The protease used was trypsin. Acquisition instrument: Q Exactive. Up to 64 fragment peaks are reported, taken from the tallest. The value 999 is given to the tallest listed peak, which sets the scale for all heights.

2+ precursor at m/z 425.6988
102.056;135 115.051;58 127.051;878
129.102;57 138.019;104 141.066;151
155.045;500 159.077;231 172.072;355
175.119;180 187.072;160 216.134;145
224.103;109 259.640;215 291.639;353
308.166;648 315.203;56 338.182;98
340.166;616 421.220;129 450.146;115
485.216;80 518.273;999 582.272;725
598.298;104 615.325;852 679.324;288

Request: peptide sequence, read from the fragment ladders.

Neutral precursor mass: 849.383 Da, from m/z 425.6988 at charge 2+.

y fragments, read from the C-terminus, starting with one water and one proton (19.018):
y1 175.119: +156.101 = R
y2 338.182: +163.063 = Y
y3 485.216: +147.034 = M(+15.99)
y4 582.272: +97.056 = P
y5 679.324: +97.052 = P
End of the y ladder to MH+: 171.07 = a gap, perhaps G + N

Partial sequence: [gap 171.07]PPM(ox)YR.

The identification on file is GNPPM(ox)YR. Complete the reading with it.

171.07: GN, 171.064 by calculation
Its calculated mass is 849.380 Da, and the precursor gives 849.383.

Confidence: 99%
Ions assigned:
518.27  y4-CH4SO
615.33  y5-CH4SO
582.27  y4
308.17  y5-CH4SO^2
340.17  y5^2
155.05  b2-NH3
172.07  b2
291.64  y4^2
679.32  y5
259.64  y4-CH4SO^2
175.12  y1
421.22  y3-CH4SO
338.18  y2
485.22  y3